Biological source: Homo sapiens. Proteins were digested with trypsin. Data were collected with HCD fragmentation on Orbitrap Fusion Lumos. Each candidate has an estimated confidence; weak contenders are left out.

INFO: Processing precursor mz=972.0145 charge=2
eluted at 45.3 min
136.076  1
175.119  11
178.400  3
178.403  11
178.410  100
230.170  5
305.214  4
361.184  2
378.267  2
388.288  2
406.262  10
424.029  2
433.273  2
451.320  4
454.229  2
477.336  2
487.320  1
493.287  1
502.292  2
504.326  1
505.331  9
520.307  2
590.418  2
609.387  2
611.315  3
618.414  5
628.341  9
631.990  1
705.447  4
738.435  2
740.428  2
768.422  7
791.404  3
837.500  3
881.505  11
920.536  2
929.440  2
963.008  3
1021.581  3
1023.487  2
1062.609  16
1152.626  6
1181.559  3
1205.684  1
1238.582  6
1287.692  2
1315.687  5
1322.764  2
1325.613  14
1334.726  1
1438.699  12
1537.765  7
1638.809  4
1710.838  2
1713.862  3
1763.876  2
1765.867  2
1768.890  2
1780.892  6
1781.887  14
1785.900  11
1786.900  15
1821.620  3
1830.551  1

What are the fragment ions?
{"175.119": "y(1)", "361.184": "y(3)", "628.341": "y(6)", "791.404": "y(7)", "1023.487": "y(9)", "1181.559": "y(11)", "1238.582": "y(12)", "1325.613": "y(13)", "1438.699": "y(14)", "1537.765": "y(15)", "406.262": "b(1)", "505.331": "b(2)", "618.414": "b(3)", "705.447": "b(4)", "920.536": "b(7)", "1021.581": "b(8)", "1152.626": "b(9)", "1315.687": "b(10)", "611.315": "y(6)-17", "487.320": "b(2)-18", "378.267": "a(1)", "477.336": "a(2)", "590.418": "a(3)", "1287.692": "a(10)", "963.008": "prec-18(2+)", "454.229": "internal PGIAD", "136.076": "imm Y", "305.214": "intact tag"}

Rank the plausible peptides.
(+304.21)-TVLSGGTTMYPGIADR
Confidence: almost certain, 99%